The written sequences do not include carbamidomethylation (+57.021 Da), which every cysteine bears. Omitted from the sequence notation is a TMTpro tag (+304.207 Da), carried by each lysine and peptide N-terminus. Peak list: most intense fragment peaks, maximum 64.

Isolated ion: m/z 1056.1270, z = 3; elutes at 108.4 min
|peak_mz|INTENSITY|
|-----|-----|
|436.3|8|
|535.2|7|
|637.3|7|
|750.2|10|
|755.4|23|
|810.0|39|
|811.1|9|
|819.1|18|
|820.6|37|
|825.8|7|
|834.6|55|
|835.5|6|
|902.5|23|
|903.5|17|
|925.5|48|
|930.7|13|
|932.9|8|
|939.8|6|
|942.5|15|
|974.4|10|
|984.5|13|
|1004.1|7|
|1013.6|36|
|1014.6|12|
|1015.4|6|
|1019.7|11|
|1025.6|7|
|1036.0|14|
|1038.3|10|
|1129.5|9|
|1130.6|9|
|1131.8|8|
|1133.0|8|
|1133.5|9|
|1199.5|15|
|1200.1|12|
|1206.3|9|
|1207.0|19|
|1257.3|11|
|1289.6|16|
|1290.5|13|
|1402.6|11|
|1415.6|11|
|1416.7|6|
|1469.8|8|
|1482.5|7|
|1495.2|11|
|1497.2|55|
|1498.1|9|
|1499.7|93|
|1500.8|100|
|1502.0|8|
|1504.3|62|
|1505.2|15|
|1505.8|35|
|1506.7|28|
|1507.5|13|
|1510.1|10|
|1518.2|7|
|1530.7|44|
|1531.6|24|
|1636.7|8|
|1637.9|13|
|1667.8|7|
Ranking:
- MVCCSAWSEDHPICNLFTCGFDR (99%)
Precursor error: +1.0 ppm | Cleavages seen: 14 of 22 | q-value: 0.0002 | Protein: WD repeat-containing protein 37 (Wdr37, Q8CBE3) | Residues: 458-480 | Taxon: Mus musculus
Interpreted peaks: {"b1": 436.3, "b2": 535.2, "y5-NH3": 637.3, "y6": 755.4, "y13-H2O^2": 810.0, "y13^2": 819.1, "b11^2": 834.6, "y7": 902.5, "b13-H2O^2": 930.7, "b13^2": 939.8, "b5": 942.5, "y16^2": 984.5, "b6": 1013.6, "b6 13C": 1014.6, "b14^2": 1019.7, "y9": 1129.5, "b16^2": 1133.5, "b7": 1199.5, "b18^2": 1257.3, "y10": 1289.6, "y10 13C": 1290.5, "y11": 1402.6, "b9": 1415.6, "b9 13C": 1416.7, "y12": 1499.7, "y12 13C": 1500.8, "b10": 1530.7, "b10 13C": 1531.6, "y13": 1636.7, "b11": 1667.8}

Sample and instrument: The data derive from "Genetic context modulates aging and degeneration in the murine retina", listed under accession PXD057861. Species: Mus musculus. Sample conditions: material: retina; mixed conditions: nine mouse strains at 4, 12 and 18 months, both sexes, plus pooled carrier channel. The protein sample was treated with trypsin for digestion. Recorded with CID fragmentation (instrument: Orbitrap Eclipse). Low-resolution MS/MS; allow 0.5 m/z on fragment masses.